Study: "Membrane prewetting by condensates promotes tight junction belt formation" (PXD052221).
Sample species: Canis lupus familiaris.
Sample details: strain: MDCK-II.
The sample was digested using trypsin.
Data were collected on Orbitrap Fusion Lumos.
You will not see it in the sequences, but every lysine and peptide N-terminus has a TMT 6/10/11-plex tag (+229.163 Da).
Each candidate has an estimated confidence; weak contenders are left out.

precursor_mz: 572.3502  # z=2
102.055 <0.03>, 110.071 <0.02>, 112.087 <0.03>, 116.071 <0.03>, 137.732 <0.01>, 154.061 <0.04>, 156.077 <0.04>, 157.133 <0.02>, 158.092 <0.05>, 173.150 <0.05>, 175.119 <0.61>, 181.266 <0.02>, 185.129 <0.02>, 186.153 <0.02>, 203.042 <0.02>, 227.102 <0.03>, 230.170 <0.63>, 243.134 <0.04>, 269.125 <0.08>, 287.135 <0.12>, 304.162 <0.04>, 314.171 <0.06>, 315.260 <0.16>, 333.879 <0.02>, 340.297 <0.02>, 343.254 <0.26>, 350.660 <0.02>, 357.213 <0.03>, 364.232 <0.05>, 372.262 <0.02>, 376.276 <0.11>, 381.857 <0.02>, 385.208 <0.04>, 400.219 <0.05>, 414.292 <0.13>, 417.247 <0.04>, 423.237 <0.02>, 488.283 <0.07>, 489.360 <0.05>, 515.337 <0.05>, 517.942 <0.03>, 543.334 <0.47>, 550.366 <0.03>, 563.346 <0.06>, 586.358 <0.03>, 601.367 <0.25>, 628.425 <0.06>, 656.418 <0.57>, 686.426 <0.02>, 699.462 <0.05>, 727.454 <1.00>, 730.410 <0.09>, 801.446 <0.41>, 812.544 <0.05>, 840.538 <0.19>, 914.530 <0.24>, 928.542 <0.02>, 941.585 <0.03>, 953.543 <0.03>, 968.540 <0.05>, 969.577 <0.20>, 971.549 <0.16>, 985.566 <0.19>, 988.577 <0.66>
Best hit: LAELAIER (99%)
Mods: only the fixed ones
Calculated mass: 1142.6862 Da
Mass error: -0.3 ppm
Matched intensity: 73%
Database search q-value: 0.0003
Order not shown by the fragments: none
Peak labels:
102.055 <0.03> = imm(E), 110.071 <0.02> = none, 112.087 <0.03> = imm(R-NH3), 116.071 <0.03> = none, 137.732 <0.01> = none, 154.061 <0.04> = none, 156.077 <0.04> = none, 157.133 <0.02> = internal LA-CO, 158.092 <0.05> = y1-NH3, 173.150 <0.05> = none, 175.119 <0.61> = y1, 181.266 <0.02> = none, 185.129 <0.02> = internal LA, 186.153 <0.02> = none, 203.042 <0.02> = none, 227.102 <0.03> = none, 230.170 <0.63> = tag ion, 243.134 <0.04> = internal EL, 269.125 <0.08> = none, 287.135 <0.12> = y2-NH3, 304.162 <0.04> = y2, 314.171 <0.06> = internal AEL, 315.260 <0.16> = a1, 333.879 <0.02> = none, 340.297 <0.02> = none, 343.254 <0.26> = b1, 350.660 <0.02> = none, 357.213 <0.03> = none, 364.232 <0.05> = none, 372.262 <0.02> = none, 376.276 <0.11> = none, 381.857 <0.02> = none, 385.208 <0.04> = internal AELA, 400.219 <0.05> = y3-NH3, 414.292 <0.13> = b2, 417.247 <0.04> = y3, 423.237 <0.02> = none, 488.283 <0.07> = y4, 489.360 <0.05> = none, 515.337 <0.05> = a3, 517.942 <0.03> = none, 543.334 <0.47> = b3, 550.366 <0.03> = none, 563.346 <0.06> = parent-H2O^2+, 586.358 <0.03> = none, 601.367 <0.25> = y5, 628.425 <0.06> = a4, 656.418 <0.57> = b4, 686.426 <0.02> = none, 699.462 <0.05> = a5, 727.454 <1.00> = b5, 730.410 <0.09> = y6, 801.446 <0.41> = y7, 812.544 <0.05> = a6, 840.538 <0.19> = b6, 914.530 <0.24> = none, 928.542 <0.02> = none, 941.585 <0.03> = a7, 953.543 <0.03> = none, 968.540 <0.05> = none, 969.577 <0.20> = b7, 971.549 <0.16> = none, 985.566 <0.19> = none, 988.577 <0.66> = none